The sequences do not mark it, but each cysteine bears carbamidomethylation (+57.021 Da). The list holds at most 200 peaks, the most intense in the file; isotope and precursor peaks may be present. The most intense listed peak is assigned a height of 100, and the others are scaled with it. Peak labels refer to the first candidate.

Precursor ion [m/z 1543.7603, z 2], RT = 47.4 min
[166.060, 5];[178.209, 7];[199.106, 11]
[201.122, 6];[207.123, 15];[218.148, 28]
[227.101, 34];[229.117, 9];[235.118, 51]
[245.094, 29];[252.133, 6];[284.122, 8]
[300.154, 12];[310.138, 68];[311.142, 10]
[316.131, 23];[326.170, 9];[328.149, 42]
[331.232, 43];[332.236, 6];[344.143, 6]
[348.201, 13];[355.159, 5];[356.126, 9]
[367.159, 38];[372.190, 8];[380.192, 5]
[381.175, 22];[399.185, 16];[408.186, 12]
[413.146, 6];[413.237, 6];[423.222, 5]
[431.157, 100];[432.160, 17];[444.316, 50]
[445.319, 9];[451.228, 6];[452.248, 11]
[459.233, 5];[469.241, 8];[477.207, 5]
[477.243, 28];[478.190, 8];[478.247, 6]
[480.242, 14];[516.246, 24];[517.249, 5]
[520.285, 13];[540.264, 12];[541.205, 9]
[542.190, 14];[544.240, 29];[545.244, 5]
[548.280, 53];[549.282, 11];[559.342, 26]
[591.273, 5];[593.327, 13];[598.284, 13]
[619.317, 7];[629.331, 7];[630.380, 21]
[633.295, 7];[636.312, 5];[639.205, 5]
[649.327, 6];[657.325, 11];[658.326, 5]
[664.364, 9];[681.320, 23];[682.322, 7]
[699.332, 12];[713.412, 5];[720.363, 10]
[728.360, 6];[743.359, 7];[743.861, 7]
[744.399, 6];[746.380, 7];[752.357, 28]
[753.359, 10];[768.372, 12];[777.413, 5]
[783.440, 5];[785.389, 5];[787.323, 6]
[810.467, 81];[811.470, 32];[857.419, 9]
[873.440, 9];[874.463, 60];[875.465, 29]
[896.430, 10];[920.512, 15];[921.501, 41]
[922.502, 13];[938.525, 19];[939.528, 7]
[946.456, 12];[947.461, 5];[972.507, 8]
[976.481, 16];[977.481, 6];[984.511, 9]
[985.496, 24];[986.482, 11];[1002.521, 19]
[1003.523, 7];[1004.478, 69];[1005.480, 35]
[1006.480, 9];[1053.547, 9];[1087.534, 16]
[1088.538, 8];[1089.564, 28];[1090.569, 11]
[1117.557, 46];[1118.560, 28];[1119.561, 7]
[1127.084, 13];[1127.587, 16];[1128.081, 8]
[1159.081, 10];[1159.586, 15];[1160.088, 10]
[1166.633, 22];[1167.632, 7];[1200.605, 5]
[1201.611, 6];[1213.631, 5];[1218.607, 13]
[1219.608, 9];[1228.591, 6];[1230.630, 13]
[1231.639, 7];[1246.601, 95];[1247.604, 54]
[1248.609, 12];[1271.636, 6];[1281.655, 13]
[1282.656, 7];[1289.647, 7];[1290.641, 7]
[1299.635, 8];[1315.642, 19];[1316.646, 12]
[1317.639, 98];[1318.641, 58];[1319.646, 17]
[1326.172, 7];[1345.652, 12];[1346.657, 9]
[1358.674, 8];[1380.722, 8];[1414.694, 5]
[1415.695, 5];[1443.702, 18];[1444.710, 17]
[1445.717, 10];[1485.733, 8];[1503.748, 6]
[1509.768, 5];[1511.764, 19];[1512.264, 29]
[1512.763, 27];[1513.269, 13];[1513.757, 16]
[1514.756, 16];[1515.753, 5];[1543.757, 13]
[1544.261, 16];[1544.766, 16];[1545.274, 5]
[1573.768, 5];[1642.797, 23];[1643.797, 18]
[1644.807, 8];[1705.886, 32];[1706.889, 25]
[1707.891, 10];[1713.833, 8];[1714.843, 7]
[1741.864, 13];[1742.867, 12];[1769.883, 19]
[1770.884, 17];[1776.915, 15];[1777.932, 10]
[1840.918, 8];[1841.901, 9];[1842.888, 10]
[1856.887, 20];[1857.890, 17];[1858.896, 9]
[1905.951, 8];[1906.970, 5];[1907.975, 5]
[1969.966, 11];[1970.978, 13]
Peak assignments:
  431.157 internal PM(ox)AD
  1317.639 b12
  1246.601 b11
  810.467 y8-CH4SO
  1004.478 b9
  310.138 internal PET-H2O
  874.463 y8
  1318.641 b12 isotope
  1247.604 b11 isotope
  548.280 internal PHLEA
  444.316 y4
  1117.557 b10
  331.232 y3
  328.149 internal PET
  1005.480 b9 isotope
  811.470 y8-CH4SO isotope
  1705.886 y16-CH4SO
  544.240 internal PM(ox)ADI
  875.465 y8 isotope
  1512.264 prec-CH4SO++ isotope
  477.243 internal PHLE
  752.357 b7-H2O
  1118.560 b10 isotope
  218.148 y2
  1089.564 a10
  1512.763 prec-CH4SO++ 2nd isotope
  559.342 y5
  1706.889 y16-CH4SO isotope
  985.496 b18++
  1642.797 b15
  681.320 b6-H2O
  316.131 internal PM(ox)A
  1166.633 y11-CH4SO
  630.380 y6
  1856.887 b17
  1511.764 prec-CH4SO++
  1002.521 y9
  1769.883 y16
  938.525 y9-CH4SO
  1643.797 b15 isotope
  1770.884 y16 isotope
  1319.646 b12 2nd isotope
  1857.890 b17 isotope
  432.160 internal PM(ox)AD isotope
  399.185 internal PETA
  1127.587 y21-CH4SO++ isotope
  976.481 b18-H2O++
  1544.261 prec++ isotope
  1544.766 prec++ 2nd isotope
  1776.915 y17-CH4SO
  1159.586 y21++ isotope
  1741.864 b16
  1513.269 prec-CH4SO++ 3rd isotope
  1218.607 a11
  1127.084 y21-CH4SO++
  1281.655 y12-CH4SO
  598.284 b5
  348.201 internal PHL
  1970.978 b18 isotope
  1543.757 prec++
  1230.630 y11
  300.154 internal ADI
  540.264 internal PVEVD
  1248.609 b11 2nd isotope
  699.332 b6
  1742.867 b16 isotope
  1345.652 y12
  1090.569 a10 isotope
  549.282 internal PHLEA isotope
  1969.966 b18
  657.325 internal PM(ox)ADIL
  1707.891 y16-CH4SO 2nd isotope
  1777.932 y17-CH4SO isotope
  1159.081 y21++
  753.359 b7-H2O isotope
  1160.088 y21++ 2nd isotope
  311.142 internal PET-H2O isotope
  1346.657 y12 isotope
  326.170 internal PVE
  1219.608 a11 isotope
  1006.480 b9 2nd isotope
  445.319 y4 isotope
  984.511 y9-H2O
  1858.896 b17 2nd isotope
  1053.547 y10-CH4SO
  1380.722 y13-CH4SO
  1644.807 b15 2nd isotope
  1840.918 y17
  372.190 b3
  1128.081 y21-CH4SO++ 2nd isotope
  469.241 b4
  1299.635 b12-H2O
  939.528 y9-CH4SO isotope
  633.295 internal PETAPH
  1167.632 y11-CH4SO isotope
  682.322 b6-H2O isotope
  1290.641 a12 isotope
  1289.647 a12
  1231.639 y11 isotope
  1282.656 y12-CH4SO isotope
  1119.561 b10 2nd isotope
  1003.523 y9 isotope
  332.236 y3 isotope
  201.122 y2-NH3
  451.228 b4-H2O
  344.143 internal EVD
  413.237 internal ADIL
  478.247 internal PHLE isotope
  1228.591 b11-H2O
  1415.695 b13 isotope
  1545.274 prec++ 3rd isotope
  1414.694 b13
  355.159 b3-NH3
  380.192 internal HLE
  1509.768 y14-CH4SO
  658.326 internal PM(ox)ADIL isotope
  713.412 y7-CH4SO
  1573.768 y14
  545.244 internal PM(ox)ADI isotope
  777.413 y7
Interpretation: (pyro)-QFLPETAPHLEAPVEVDLDQPM(ox)ADILAK (very high)
PTMs: cyclisation to pyroglutamate on the N-terminus and oxidation on M22
Formula: C139H216N32O45S
Error: -8.3 ppm
Backbone bonds with an ion: 23 of 27
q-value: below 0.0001
Source protein: Fumarate hydratase class I (Fjoh_0881, A5FLK6)
Location: 342-369

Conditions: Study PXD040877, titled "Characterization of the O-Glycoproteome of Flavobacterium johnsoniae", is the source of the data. Sample: Flavobacterium johnsoniae UW101. The sample: strain: UW101; material: soluble fraction; extract: SDS-PAGE gel bands, trypsin digest. Protein cleavage by trypsin. Acquired on Orbitrap Fusion Lumos.